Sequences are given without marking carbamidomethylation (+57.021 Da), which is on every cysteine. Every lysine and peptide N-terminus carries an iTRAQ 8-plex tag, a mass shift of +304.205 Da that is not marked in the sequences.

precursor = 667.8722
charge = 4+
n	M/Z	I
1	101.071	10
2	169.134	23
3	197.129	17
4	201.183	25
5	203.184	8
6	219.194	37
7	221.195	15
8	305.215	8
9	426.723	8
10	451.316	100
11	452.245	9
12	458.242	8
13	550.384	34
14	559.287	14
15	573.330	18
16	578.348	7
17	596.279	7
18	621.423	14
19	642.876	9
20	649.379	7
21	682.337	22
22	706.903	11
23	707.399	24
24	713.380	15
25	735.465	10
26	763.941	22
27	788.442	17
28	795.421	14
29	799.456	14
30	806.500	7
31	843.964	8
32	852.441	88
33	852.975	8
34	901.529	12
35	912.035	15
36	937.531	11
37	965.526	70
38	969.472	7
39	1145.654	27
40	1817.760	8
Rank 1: M(ox)TELGIPVFNTPGANANAVK, very high, 99%
Modifications: oxidation on M1
Chemical formula: C104[13C]14H194N30[15N]2O35S
Calculated mass: 2667.4515 Da
Bond coverage: 11 of 19
Neutral mass: 2667.460 Da
Stretches of unproven order: T2-E3, P7-T11, P12-N15
Explained peaks:
169.13	int(PV-28)
197.13	int(PV)
305.22	cleaved tag
451.32	y1
452.25	b1
458.24	int(PVFN)
550.38	y2
559.29	int(PVFNT)
573.33	y9^2
621.42	y3
682.34	b3
735.47	y4
788.44	b5-64
795.42	b4
806.50	y5
843.96	y14-17^2
852.44	b5
901.53	b6-64
937.53	y16^2
965.53	b6
1145.65	y9

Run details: Organism: Phaeodactylum tricornutum. The sample: material: cells; fraction: fraction 1. Measured on LTQ Orbitrap Velos.